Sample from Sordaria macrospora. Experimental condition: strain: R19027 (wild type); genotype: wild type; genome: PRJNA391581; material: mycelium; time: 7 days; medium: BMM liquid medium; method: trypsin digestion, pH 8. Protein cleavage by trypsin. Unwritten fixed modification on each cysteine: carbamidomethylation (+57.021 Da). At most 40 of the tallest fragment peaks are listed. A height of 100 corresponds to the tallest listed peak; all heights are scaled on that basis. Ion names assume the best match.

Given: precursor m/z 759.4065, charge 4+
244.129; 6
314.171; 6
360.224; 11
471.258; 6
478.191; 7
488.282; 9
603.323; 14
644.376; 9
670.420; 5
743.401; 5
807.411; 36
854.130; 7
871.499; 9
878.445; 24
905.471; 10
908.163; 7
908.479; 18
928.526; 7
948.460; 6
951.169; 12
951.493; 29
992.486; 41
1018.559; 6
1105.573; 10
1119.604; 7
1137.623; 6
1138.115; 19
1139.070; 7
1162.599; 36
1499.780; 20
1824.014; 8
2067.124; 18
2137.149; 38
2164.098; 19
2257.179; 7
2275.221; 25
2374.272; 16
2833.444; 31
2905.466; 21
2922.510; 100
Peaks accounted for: b3+ (314.17); y4+ (360.22); y5-NH3+ (471.26); int. AEYN (478.19); y5+ (488.28); y7+ (644.38); y9+ (871.50); y10+ (928.53); y22++ (1137.62); y21+ (2137.15); b20+ (2164.10); y22-NH3+ (2257.18); y27-NH3+ (2833.44)
Best candidate: IAEYNAVHANEANPRPFVIGLNGVQGVGK, 90%
Modified residues: none; Calculated mass: 3033.5785 Da; Precursor error: +6.1 ppm; Explained intensity: 24%; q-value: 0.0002; Protein match: SRP54-type proteins GTP-binding domain-containing protein (SMACR_09270, A0A8S8ZII5); Location: 43-71; Species: Sordaria macrospora; Order not shown by the fragments: I1-E3, Y4-V7, A9-I19, L21-N22, G23-V24, G26-K29